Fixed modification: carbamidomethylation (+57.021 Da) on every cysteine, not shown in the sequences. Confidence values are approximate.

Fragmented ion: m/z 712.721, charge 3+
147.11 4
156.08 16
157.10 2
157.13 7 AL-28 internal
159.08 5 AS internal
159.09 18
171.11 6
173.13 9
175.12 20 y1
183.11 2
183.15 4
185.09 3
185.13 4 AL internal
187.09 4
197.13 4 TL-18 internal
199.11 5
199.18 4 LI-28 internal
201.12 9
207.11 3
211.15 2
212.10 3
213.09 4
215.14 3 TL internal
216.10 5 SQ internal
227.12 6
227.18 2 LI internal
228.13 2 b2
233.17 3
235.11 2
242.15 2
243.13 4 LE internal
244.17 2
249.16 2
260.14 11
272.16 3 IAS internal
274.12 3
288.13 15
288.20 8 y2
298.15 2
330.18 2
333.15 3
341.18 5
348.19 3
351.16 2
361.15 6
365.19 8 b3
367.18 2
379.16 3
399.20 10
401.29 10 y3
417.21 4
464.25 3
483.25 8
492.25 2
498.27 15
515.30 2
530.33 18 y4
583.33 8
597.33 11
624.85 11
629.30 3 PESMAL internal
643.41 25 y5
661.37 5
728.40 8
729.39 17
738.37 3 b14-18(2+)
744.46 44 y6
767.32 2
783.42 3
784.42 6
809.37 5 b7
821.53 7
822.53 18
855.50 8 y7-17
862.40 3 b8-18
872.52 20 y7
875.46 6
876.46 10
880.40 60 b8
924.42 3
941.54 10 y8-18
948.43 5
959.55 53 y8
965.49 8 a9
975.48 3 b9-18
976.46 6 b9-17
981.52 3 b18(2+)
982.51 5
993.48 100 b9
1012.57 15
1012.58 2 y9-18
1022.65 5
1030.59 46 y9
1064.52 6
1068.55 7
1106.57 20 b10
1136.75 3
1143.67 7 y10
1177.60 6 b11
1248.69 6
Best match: LNHPESMALIASQTLELIR (very strong)
Modifications: none
Formula: C93H158N26O29S
Theoretical neutral mass: 2135.1409 Da
Intensity explained: 59%
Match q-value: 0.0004
Protein: Urease (NEMVEDRAFT_v1g98292, A7RYZ6)
Position in protein: 30-48
Taxon: Nematostella vectensis
Order not shown by the fragments: L1-N2, P4-M7

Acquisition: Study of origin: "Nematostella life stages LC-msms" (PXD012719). Sample organism: Nematostella vectensis. The digest was prepared with trypsin. Spectra were acquired on Q Exactive. Charge deconvolution was applied to those fragments whose charge was readable.